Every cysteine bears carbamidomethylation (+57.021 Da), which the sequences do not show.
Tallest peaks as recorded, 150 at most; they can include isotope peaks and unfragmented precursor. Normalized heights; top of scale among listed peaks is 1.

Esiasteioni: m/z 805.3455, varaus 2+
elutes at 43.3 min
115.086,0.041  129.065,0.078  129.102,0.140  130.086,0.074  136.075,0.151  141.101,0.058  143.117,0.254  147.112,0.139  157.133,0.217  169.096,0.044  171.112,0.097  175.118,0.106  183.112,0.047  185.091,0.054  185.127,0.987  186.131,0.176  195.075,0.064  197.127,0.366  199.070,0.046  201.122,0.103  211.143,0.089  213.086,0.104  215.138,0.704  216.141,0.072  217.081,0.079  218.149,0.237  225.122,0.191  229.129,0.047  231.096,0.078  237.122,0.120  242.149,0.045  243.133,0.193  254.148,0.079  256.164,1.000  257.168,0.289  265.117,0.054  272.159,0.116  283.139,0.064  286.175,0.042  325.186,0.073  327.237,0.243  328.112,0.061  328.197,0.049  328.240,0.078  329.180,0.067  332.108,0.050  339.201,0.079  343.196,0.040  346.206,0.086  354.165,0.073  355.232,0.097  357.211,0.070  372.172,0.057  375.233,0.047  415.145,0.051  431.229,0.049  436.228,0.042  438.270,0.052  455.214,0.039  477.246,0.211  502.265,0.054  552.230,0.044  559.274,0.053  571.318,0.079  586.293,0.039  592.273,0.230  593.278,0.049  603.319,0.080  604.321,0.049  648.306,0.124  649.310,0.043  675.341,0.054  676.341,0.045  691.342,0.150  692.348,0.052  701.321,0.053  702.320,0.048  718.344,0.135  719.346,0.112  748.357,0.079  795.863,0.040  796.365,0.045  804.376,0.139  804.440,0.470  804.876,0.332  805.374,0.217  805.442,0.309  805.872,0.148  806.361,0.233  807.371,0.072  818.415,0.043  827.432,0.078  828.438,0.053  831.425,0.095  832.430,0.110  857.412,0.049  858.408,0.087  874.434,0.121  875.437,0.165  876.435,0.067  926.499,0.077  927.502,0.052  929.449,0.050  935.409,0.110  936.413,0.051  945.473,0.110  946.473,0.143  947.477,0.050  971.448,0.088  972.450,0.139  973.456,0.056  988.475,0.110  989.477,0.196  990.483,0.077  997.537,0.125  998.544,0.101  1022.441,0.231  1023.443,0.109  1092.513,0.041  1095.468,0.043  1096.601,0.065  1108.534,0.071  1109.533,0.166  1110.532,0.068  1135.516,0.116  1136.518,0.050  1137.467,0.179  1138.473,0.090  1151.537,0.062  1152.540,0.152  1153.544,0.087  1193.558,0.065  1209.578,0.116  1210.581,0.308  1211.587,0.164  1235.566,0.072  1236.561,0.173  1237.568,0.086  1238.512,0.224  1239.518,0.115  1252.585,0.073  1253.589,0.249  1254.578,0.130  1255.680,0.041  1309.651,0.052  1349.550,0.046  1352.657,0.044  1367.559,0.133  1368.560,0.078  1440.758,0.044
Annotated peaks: 129.102 (y1-H2O) | 130.086 (y1-NH3) | 147.112 (y1) | 201.122 (y2-NH3) | 215.138 (a2) | 216.141 (a2+i) | 218.149 (y2) | 225.122 (b2-H2O) | 243.133 (b2) | 328.197 (y3-H2O) | 329.180 (y3-NH3) | 332.108 (int. DSE) | 346.206 (y3) | 354.165 (b3-H2O) | 372.172 (b3) | 455.214 (b4-H2O) | 477.246 (y4) | 592.273 (y5) | 593.278 (y5+i) | 691.342 (y6) | 692.348 (y6+i) | 935.409 (y8) | 936.413 (y8+i) | 1022.441 (y9) | 1023.443 (y9+i) | 1137.467 (y10) | 1138.473 (y10+i) | 1238.512 (y11) | 1239.518 (y11+i) | 1349.550 (y12-H2O) | 1367.559 (y12) | 1368.560 (y12+i)
Best match: EIETDSEDVDMQAK - 0.99
Modifications: none | Formula: C64H104N16O30S | Theoretical neutral mass: 1608.6825 Da | Share of listed intensity explained: 24% | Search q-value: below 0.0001 | Protein: THO complex 1 (THOC1, A0A671Y1A4) | Protein's organism: Sparus aurata | Order not shown by the fragments: E1-I2, E7-D8

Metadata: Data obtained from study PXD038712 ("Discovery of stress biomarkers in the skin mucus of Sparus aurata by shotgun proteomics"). The sample originates from Sparus aurata. Conditions of this sample: material: skin mucus; treatment: hypoxia. Enzymatic digestion was performed using trypsin. Which instrument? Q Exactive.